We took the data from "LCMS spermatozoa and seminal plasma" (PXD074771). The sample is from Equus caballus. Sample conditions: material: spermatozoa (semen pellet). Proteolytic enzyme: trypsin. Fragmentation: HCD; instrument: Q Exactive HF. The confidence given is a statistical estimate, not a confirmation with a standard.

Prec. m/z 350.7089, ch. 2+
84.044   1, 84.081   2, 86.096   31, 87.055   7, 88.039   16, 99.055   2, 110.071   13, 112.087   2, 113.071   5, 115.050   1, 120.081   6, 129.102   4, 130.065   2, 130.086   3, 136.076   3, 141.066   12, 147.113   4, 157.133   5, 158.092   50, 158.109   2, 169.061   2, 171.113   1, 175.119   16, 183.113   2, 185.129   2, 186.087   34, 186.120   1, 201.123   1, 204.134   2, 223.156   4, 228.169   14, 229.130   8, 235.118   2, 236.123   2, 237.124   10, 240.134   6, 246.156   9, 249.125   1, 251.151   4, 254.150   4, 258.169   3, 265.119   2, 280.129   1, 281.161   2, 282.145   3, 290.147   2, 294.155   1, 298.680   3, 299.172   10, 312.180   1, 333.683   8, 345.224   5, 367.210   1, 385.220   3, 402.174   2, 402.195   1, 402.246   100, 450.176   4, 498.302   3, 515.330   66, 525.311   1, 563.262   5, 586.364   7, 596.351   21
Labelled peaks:
175.119 → y1 +R
246.156 → y2 +A
345.224 → y3 +V
402.246 → y4 +G
515.330 → y5 +I
258.169 → y5++
586.364 → y6 +A
186.087 → b2 +NA
299.172 → b3 +I
229.130 → y2-NH3
385.220 → y4-NH3
498.302 → y5-NH3
169.061 → b2-NH3
281.161 → b3-H2O
282.145 → b3-NH3
87.055 → a1
158.092 → a2
157.133 → int. AI-CO
171.113 → int. IG
185.129 → int. AI
86.096 → immonium L/I
112.087 → immonium R-NH3
Shortlist:
* NAIGVAR (99%)
Modified residues: none | Molecular formula: C29H53N11O9 | Calculated monoisotopic mass: 699.4028 Da | Mass error: +0.7 ppm | Matched intensity: 67% | Cleavages seen: 6 of 6 | Source protein: N(4)-(Beta-N-acetylglucosaminyl)-L-asparaginase (AGA, A0A5F5PLI4) | Protein positions: 110-116 | Organism: Equus caballus | Precursor neutral mass: 699.403 Da | Order taken from the database: none